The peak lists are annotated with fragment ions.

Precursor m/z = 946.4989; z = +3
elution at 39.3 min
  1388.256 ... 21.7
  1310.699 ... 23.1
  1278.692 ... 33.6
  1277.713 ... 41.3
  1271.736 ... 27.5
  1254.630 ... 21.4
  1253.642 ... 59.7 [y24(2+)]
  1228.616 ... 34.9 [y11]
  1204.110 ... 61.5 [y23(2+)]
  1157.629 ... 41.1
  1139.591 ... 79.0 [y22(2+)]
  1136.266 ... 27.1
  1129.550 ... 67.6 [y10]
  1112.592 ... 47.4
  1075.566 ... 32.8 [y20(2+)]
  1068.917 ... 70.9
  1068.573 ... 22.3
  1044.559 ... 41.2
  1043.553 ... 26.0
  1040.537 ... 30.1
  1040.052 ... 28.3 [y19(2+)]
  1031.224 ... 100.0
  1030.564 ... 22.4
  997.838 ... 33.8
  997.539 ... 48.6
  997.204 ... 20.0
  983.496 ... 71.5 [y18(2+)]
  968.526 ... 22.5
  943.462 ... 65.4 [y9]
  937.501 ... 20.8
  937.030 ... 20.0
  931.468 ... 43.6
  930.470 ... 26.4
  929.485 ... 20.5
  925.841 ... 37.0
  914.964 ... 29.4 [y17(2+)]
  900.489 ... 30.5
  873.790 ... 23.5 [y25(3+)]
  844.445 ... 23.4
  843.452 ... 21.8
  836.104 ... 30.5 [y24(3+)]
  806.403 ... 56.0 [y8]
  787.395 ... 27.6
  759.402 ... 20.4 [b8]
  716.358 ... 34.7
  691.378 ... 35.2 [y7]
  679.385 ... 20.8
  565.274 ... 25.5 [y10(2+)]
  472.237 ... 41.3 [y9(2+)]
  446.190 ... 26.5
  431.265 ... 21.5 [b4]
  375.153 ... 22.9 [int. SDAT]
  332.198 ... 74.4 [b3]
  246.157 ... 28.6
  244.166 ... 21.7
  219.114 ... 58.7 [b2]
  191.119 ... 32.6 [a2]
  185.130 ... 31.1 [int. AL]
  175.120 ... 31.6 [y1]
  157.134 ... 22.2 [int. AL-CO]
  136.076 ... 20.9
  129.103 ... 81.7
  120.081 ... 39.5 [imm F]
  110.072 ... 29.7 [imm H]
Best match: AFIVEGAALHLSDATLVWHDASLSGTR - 99%
PTMs: none; Share of listed intensity explained: 48%; Protein: DUF748 domain-containing protein (DVU_0961, Q72DG8); Taxon: Nitratidesulfovibrio vulgaris; Neutral mass: 2836.475 Da

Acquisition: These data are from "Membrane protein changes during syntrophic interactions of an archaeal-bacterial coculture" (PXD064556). Species in the dataset: Nitratidesulfovibrio vulgaris str. Hildenborough and Methanococcus maripaludis S2. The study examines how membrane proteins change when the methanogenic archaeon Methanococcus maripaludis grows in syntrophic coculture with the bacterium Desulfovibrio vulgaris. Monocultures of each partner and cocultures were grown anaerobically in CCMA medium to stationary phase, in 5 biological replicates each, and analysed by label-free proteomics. Recorded for this sample: material: whole cells; medium: CCMA medium, anaerobic, 37 °C; time: stationary phase. Digestion enzyme: trypsin. Note that the data were acquired on Orbitrap Exploris 480 with HCD fragmentation.